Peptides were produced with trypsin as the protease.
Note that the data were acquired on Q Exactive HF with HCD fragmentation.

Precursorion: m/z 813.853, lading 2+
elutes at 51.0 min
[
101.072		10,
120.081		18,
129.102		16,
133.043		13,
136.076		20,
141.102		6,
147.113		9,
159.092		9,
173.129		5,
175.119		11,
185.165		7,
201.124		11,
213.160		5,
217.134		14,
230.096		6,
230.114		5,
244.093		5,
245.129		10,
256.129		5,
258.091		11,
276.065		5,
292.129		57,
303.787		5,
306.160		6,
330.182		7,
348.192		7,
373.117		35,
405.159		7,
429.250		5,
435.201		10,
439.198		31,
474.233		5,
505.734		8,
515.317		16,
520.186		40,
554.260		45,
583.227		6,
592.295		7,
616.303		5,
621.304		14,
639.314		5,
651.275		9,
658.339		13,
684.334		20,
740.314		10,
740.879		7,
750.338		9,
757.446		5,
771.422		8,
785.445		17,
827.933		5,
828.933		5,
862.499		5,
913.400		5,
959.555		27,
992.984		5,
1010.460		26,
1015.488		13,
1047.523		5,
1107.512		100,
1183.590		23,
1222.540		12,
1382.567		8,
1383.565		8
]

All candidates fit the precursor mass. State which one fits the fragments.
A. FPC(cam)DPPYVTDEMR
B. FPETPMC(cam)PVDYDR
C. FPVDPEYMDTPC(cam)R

The answer is A.

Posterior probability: 99%
Interpreted peaks:
| m/z | ion |
|---|---|
| 175.12 | y1 |
| 306.16 | y2 |
| 435.20 | y3 |
| 651.28 | y5 |
| 750.34 | y6 |
| 913.40 | y7 |
| 1010.46 | y8 |
| 505.73 | y8++ |
| 1107.51 | y9 |
| 554.26 | y9++ |
| 1222.54 | y10 |
| 1382.57 | y11 |
| 740.31 | y12++ |
| 245.13 | b2 |
| 405.16 | b3 |
| 520.19 | b4 |
| 217.13 | a2 |
| 173.13 | internal VT-CO |
| 201.12 | internal VT |
| 230.10 | internal PC(cam)-CO |
| 258.09 | internal PC(cam) |
| 276.07 | internal C(cam)D |
| 373.12 | internal PC(cam)D |
| 120.08 | imm F |
| 133.04 | imm C(cam) |
| 136.08 | imm Y |
| 1383.57 | y11 M+1 |